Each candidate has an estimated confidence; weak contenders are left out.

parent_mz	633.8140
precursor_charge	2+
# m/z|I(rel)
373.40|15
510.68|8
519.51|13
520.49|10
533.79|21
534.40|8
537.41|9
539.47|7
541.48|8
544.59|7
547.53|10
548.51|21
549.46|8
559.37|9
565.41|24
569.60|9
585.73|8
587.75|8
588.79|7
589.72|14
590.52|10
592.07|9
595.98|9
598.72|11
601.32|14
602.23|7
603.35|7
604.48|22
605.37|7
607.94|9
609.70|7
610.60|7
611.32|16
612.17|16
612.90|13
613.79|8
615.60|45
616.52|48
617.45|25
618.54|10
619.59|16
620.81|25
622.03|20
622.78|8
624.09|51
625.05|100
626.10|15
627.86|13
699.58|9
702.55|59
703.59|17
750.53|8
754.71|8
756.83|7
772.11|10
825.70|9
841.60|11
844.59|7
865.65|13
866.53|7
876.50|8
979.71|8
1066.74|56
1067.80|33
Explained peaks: 702.55 y6; 865.65 y7 +Y; 979.71 y8 +N; 1066.74 y9 +S; 565.41 b5; 547.53 b5-H2O; 625.05 p-H2O^2; 703.59 y6+i; 866.53 y7+i; 1067.80 y9+i
Candidate: SISNYPEVETK
Confidence: 99%
Other contenders: none close
Modifications: none; Formula: C55H87N13O21; Monoisotopic mass: 1265.6139 Da; Mass error: -0.4 ppm; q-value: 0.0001; Measured neutral mass: 1265.613 Da; Residues the ladder does not order: S1-I2, P6-K11

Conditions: Derived from Selaginella moellendorffii. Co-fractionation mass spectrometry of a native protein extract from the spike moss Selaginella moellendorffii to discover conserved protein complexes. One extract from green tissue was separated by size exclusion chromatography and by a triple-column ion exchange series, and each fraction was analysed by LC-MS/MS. Sample conditions: run type: fraction series; material: green tissue; extract: native protein extract, size exclusion chromatography; fraction: SEC fraction 26. Protein cleavage by trypsin. Instrument used: Orbitrap Fusion Lumos. MS2 resolution: low (0.5 m/z tolerance).